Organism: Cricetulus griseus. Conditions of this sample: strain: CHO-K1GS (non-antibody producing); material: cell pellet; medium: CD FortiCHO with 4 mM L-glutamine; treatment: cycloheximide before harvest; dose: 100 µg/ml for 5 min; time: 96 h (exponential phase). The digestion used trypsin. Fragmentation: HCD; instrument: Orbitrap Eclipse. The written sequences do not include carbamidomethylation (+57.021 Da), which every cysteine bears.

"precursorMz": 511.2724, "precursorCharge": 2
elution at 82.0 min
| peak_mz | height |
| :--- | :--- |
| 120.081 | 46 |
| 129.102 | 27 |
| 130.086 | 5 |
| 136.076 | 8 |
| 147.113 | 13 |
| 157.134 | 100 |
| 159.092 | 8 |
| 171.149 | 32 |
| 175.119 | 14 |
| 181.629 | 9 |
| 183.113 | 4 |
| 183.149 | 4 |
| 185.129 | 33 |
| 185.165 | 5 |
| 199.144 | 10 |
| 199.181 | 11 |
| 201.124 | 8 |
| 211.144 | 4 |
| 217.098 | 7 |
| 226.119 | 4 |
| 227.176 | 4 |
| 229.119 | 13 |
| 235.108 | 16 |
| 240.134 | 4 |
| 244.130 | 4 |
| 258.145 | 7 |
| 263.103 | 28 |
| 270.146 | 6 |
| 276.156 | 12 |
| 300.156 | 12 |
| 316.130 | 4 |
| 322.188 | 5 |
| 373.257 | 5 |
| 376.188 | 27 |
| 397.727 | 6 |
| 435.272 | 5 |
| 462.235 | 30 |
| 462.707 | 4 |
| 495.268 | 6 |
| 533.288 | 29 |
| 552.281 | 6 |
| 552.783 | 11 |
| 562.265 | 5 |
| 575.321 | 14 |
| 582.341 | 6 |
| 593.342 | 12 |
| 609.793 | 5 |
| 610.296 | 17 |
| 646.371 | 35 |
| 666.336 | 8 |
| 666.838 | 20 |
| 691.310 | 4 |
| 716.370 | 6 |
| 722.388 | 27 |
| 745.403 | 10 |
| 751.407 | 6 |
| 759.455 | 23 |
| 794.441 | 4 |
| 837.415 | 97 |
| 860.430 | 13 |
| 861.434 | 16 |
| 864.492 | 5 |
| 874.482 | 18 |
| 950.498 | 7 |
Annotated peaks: 147.113 (y1); 276.156 (y2); 462.235 (y3); 575.321 (y4); 722.388 (y5); 837.415 (y6); 950.498 (y7); 185.129 (b2); 300.156 (b3); 129.102 (y1-H2O); 130.086 (y1-NH3); 258.145 (y2-H2O); 157.134 (a2); 201.124 (internal LD-CO); 229.119 (internal LD); 235.108 (internal DF-CO); 263.103 (internal DF); 316.130 (internal WE); 376.188 (internal LDF); 562.265 (internal DFLW); 120.081 (Imm-F); 159.092 (Imm-W)
ID: ALDFLWEK
How sure: near certain, 99%
Calculated monoisotopic mass: 1020.5280 Da
Precursor error: +2.2 ppm
Intensity explained: 56%
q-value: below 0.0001
Observed mass: 1020.530 Da
Residues whose order the peaks leave open: none